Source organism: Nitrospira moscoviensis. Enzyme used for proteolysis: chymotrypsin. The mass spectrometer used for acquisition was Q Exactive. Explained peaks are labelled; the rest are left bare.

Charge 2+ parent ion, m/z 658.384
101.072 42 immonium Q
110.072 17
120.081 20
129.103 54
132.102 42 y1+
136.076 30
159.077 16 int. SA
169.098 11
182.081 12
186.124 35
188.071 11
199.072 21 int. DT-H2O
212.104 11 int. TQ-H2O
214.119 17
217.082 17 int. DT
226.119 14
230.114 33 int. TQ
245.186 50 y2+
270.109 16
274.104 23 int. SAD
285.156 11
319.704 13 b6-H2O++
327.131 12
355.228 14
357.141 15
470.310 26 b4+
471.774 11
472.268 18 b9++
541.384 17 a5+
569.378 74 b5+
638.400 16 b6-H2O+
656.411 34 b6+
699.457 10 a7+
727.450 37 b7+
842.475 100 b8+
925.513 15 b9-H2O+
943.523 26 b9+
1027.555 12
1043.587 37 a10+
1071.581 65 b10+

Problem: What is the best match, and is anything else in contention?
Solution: RLTVVSADTQLL
Conf.: 99%